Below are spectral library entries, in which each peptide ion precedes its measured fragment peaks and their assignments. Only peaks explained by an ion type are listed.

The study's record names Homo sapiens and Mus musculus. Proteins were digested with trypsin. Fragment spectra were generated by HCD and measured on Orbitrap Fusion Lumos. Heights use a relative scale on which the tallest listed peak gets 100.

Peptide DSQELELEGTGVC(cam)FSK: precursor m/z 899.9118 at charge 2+
147.113	7	y1
216.098	7	int SQ
234.145	16	y2
243.134	9	int EL
258.108	17	int QE
313.114	20	b3-18
331.125	14	b3
345.140	8	int SQE
371.192	8	int QEL
381.213	16	y3
432.173	6	a4
442.157	14	b4-18
443.142	6	b4-17
460.168	51	b4
541.244	57	y4
555.241	9	b5-18
556.226	5	b5-17
573.252	20	b5
640.313	9	y5
684.284	11	b6-18
697.334	31	y6
702.294	23	b6
798.379	17	y7
815.378	7	b7
837.392	8	y8-18
855.403	100	y8
966.434	20	y9-18
984.445	73	y9
1079.520	6	y10-18
1097.529	78	y10
1208.561	19	y11-18
1226.572	74	y11
1339.655	39	y12
1450.687	5	y13-18
1468.697	19	y13
Certainty: 0.99

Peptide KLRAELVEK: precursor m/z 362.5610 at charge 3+
147.113	100	y1
258.145	94	y2-18
276.156	45	y2
291.174	29	b5-17^2+
347.716	26	b6-17^2+
356.230	15	b6^2+
356.886	24	p-17^3+
375.224	20	y3
470.274	32	int LRAE
479.291	100	y8^2+
581.341	53	b5-17
598.367	16	b5
694.424	79	b6-17
711.450	25	b6
793.491	19	b7-17
Certainty: 0.99